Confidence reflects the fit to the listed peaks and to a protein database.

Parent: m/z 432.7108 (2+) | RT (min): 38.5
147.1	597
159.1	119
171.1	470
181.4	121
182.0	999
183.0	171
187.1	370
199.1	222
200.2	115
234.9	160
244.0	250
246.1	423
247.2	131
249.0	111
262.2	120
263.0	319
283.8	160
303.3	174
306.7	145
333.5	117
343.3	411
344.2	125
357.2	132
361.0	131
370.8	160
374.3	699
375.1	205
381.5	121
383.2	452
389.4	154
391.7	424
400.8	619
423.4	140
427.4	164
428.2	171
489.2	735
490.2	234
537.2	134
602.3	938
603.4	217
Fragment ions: y1 +K at 147.1, y2 +V at 246.1, y3 +G at 303.3, y4 +A at 374.3, y5 +D at 489.2, y6 +I at 602.3, b2 +DM[+15.9949] at 263.0, y4-NH3 at 357.2, a2 at 234.9, y4 isotope at 375.1, y5 isotope at 490.2, y6 isotope at 603.4
Suggested sequence: DM[+15.9949]IDAGVK
Conf.: 0.99
Modifications: oxidation on M2
Calculated monoisotopic mass: 863.4059 Da
Precursor error: +1.4 ppm
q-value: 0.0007
Protein match: 2-oxoglutarate reductase (pdxB, D6GSV7)
Position in protein: 55-62
Protein's organism: Filifactor alocis
Observed mass: 863.407 Da
Residues the ladder does not order: D1-M2

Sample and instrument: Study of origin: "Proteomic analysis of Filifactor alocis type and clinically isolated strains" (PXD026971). The specimen is from Filifactor alocis. enzyme=trypsin. Data were collected with HCD fragmentation on Orbitrap Fusion. Low-resolution MS/MS; allow 0.5 m/z on fragment masses.